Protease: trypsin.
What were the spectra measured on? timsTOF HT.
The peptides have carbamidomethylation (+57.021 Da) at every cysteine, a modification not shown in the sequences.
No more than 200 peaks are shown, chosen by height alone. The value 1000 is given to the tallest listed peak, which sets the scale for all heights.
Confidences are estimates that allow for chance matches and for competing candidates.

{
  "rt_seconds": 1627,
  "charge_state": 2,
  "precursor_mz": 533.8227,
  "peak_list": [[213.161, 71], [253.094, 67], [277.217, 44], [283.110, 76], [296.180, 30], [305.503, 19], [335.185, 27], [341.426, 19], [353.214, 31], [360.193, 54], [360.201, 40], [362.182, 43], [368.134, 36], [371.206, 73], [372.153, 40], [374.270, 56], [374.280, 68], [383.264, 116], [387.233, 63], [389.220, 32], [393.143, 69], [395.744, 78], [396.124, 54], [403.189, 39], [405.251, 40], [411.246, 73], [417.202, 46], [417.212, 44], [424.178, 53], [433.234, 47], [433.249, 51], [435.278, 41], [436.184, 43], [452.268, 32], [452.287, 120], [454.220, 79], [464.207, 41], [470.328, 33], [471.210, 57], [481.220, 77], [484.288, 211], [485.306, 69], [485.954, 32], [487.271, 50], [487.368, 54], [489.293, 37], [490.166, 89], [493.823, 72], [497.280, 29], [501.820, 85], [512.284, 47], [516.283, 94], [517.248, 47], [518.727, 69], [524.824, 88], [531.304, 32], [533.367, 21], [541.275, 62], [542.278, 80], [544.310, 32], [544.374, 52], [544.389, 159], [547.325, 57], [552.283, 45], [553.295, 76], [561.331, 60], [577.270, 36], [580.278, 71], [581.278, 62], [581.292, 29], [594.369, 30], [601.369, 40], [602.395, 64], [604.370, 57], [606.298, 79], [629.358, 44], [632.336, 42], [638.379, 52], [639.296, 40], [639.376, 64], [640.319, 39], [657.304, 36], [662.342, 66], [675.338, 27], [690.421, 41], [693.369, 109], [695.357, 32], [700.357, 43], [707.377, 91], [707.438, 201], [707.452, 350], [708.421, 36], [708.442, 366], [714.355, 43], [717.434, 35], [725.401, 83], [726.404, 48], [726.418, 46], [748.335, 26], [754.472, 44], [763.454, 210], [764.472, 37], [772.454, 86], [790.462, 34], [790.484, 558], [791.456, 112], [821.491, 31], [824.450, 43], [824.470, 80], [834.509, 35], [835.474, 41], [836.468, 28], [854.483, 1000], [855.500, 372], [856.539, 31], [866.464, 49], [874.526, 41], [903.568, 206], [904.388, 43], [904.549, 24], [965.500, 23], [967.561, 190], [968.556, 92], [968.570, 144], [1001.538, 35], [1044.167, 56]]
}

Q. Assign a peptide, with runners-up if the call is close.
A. VLM(+15.99)YGIVKK
Assignment confidence: 99%

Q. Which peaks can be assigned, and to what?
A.
374.28  y3
487.37  y4
544.39  y5
707.44  y6
854.48  y7
967.56  y8
484.29  y8 2+
213.16  b2
360.19  b3
580.28  b5
693.37  b6
470.33  y4-NH3
690.42  y6-NH3
790.48  y7-CH4SO
903.57  y8-CH4SO
452.29  y8-CH4SO 2+
516.28  b5-CH4SO
856.54  b8-CH4SO
501.82  p-CH4SO 2+
524.82  p-H2O 2+
433.25  int. YGIV
968.56  y8 isotope
968.57  y8 isotope

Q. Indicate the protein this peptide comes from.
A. Uncharacterized protein (D1632_04400, A0A3M7LFU8), residues 542 to 550.

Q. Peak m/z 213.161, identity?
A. m/z: 213.161 | Ion: b2 | Description: the first 2 residues (VL), charge 1+

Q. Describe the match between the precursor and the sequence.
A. m/z (calc) = 533.8201; error = +4.9 ppm.